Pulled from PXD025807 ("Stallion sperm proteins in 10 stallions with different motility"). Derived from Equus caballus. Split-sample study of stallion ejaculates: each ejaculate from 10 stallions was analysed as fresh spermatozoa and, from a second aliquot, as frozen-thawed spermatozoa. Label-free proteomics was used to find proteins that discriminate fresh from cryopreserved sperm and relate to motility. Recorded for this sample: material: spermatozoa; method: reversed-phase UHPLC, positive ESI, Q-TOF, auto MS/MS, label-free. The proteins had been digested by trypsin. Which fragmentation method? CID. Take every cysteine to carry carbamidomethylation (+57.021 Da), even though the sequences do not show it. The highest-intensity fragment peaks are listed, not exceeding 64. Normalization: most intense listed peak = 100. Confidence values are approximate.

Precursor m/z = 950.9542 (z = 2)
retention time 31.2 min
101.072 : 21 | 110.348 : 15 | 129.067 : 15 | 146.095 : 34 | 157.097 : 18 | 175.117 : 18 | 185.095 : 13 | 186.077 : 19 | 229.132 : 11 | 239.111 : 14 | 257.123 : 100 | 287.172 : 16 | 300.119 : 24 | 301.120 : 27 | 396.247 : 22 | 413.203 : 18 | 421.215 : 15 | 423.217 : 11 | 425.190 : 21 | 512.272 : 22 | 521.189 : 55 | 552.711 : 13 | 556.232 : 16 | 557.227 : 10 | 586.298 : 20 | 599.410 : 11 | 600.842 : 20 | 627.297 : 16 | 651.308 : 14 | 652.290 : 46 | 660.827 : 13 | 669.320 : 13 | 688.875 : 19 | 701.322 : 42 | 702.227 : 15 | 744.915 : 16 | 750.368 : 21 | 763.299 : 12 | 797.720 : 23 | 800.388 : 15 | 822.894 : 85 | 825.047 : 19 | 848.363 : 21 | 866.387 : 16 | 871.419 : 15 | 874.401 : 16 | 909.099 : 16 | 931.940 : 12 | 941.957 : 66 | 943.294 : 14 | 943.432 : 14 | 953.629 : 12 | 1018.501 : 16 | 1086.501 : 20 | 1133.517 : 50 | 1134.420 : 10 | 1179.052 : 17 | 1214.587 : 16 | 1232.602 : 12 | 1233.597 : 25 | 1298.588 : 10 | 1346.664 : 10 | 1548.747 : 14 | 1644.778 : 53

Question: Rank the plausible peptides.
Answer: QQPSDLVDFAVDYFTR
Conf.: confident, 99%

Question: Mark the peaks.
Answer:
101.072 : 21 a1 | 110.348 : 15 none | 129.067 : 15 none | 146.095 : 34 none | 157.097 : 18 none | 175.117 : 18 y1 | 185.095 : 13 none | 186.077 : 19 none | 229.132 : 11 a2 | 239.111 : 14 b2-H2O | 257.123 : 100 b2 | 287.172 : 16 none | 300.119 : 24 PSD internal | 301.120 : 27 none | 396.247 : 22 none | 413.203 : 18 PSDL internal | 421.215 : 15 none | 423.217 : 11 none | 425.190 : 21 none | 512.272 : 22 PSDLV internal | 521.189 : 55 none | 552.711 : 13 none | 556.232 : 16 b5 | 557.227 : 10 none | 586.298 : 20 y4 | 599.410 : 11 none | 600.842 : 20 none | 627.297 : 16 PSDLVD internal | 651.308 : 14 b6-H2O | 652.290 : 46 b6-NH3 | 660.827 : 13 none | 669.320 : 13 b6 | 688.875 : 19 none | 701.322 : 42 y5 | 702.227 : 15 none | 744.915 : 16 none | 750.368 : 21 b7-H2O | 763.299 : 12 none | 797.720 : 23 none | 800.388 : 15 y6 | 822.894 : 85 y14 2+ | 825.047 : 19 none | 848.363 : 21 none | 866.387 : 16 b8-NH3 | 871.419 : 15 y7 | 874.401 : 16 none | 909.099 : 16 none | 931.940 : 12 none | 941.957 : 66 prec-H2O 2+ | 943.294 : 14 none | 943.432 : 14 none | 953.629 : 12 none | 1018.501 : 16 y8 | 1086.501 : 20 none | 1133.517 : 50 y9 | 1134.420 : 10 none | 1179.052 : 17 none | 1214.587 : 16 y10-H2O | 1232.602 : 12 y10 | 1233.597 : 25 none | 1298.588 : 10 b12-NH3 | 1346.664 : 10 none | 1548.747 : 14 none | 1644.778 : 53 y14